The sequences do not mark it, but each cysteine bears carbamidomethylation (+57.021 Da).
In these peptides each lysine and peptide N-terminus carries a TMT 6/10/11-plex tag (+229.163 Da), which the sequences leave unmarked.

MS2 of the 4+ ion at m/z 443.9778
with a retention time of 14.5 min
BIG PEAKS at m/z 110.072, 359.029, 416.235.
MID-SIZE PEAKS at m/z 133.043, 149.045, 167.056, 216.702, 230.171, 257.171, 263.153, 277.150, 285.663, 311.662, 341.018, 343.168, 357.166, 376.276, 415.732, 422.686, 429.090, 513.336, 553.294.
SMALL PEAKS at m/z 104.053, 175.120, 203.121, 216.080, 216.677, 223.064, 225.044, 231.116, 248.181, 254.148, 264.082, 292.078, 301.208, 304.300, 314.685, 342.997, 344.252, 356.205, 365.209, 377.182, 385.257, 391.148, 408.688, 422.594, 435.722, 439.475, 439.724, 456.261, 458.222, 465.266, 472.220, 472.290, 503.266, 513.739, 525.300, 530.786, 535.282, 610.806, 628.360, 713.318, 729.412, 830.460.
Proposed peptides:
  ADHCMVTTDHK (99%)
Modifications: only the fixed ones
Calculated mass: 1771.8751 Da
Intensity explained: 55%
Observed mass: 1771.882 Da
Residues the ladder does not order: none
Explained peaks: M immonium (104.053), H immonium (110.072), C(cam) immonium (133.043), internal MV-CO (203.121), tag ion (230.171), internal MV (231.116), y2++ (257.171), internal CM-CO (264.082), b3++ (277.150), internal CM (292.078), b1 (301.208), y3++ (314.685), y4-H2O++ (356.205), b4++ (357.166), y4++ (365.209), y1 (376.276), internal CMV (391.148), y5++ (415.732), b2 (416.235), b5++ (422.686), precursor-H2O++++ (439.475), precursor-NH3++++ (439.724), y6-H2O++ (456.261), y6++ (465.266), b6++ (472.220), y2 (513.336), b7-H2O++ (513.739), a3 (525.300), y7++ (530.786), b3-H2O (535.282), b3 (553.294), y8++ (610.806), y3 (628.360), b4 (713.318), y4 (729.412), y5 (830.460)

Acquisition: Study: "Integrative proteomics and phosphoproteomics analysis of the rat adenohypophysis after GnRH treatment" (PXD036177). Taxonomy: Rattus norvegicus. Experimental condition: material: adenohypophysis; multiplexed conditions: negative control and GnRH (gonadorelin) treated. The proteins were cleaved with trypsin. Acquisition details: instrument Q Exactive HF, fragmentation HCD.